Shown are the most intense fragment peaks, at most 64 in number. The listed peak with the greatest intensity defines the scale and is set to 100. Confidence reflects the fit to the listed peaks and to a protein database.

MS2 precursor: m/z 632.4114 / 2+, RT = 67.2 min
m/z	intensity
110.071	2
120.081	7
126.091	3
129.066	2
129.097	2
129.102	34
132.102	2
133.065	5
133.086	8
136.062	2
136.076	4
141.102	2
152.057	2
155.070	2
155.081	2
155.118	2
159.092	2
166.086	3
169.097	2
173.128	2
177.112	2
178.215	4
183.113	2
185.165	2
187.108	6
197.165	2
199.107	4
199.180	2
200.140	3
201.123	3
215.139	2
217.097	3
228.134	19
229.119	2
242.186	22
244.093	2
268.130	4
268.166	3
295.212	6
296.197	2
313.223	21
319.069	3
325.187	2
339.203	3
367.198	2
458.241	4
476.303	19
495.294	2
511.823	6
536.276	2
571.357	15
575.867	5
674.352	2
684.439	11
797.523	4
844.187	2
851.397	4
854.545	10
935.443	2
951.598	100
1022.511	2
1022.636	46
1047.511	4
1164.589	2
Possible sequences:
1. LKAPGIIPRISV: 0.99
PTMs: none
Monoisotopic mass: 1262.8074 Da
Mass error: +0.6 ppm
Matched intensity: 64%
Cleavages seen: 7 of 11
From protein: ATP synthase F(1) complex subunit alpha, mitochondrial (ATP5F1A, P25705)
Observed mass: 1262.808 Da
Order not fixed by the main ion series: P8-V12
Fragment matches:
110.071	2	none
120.081	7	none
126.091	3	none
129.066	2	none
129.097	2	none
129.102	34	none
132.102	2	none
133.065	5	none
133.086	8	none
136.062	2	none
136.076	4	none
141.102	2	internal AP-CO
152.057	2	none
155.070	2	none
155.081	2	internal PG
155.118	2	none
159.092	2	none
166.086	3	none
169.097	2	internal AP
173.128	2	internal IS-CO
177.112	2	none
178.215	4	none
183.113	2	internal IS-H2O
185.165	2	none
187.108	6	y2-H2O
197.165	2	none
199.107	4	none
199.180	2	none
200.140	3	internal KA
201.123	3	internal IS
215.139	2	none
217.097	3	none
228.134	19	none
229.119	2	none
242.186	22	b2
244.093	2	none
268.130	4	none
268.166	3	internal PGI
295.212	6	b3-H2O
296.197	2	b3-NH3
313.223	21	b3
319.069	3	none
325.187	2	none
339.203	3	internal APGI
367.198	2	none
458.241	4	none
476.303	19	y9 2+
495.294	2	none
511.823	6	y10 2+
536.276	2	none
571.357	15	y5
575.867	5	y11 2+
674.352	2	none
684.439	11	y6
797.523	4	y7
844.187	2	none
851.397	4	none
854.545	10	y8
935.443	2	none
951.598	100	y9
1022.511	2	none
1022.636	46	y10
1047.511	4	none
1164.589	2	none

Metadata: The sample was prepared from Homo sapiens. The study maps HLA class I peptides presented by primary hepatocytes isolated from liver tissue of patients with HBV infection and/or hepatocellular carcinoma, to find HBV-derived and tumour-associated antigen peptides for immunotherapy. Hepatocytes from tumour-free and tumour tissues were isolated without perfusion, HLA-I complexes were immunoprecipitated, and the eluted peptides were identified by LC-MS/MS. Experimental condition: extract: HLA-I bound peptides (immunoprecipitation). There was no protease digestion in this experiment. These are HCD spectra acquired on Orbitrap Fusion Lumos.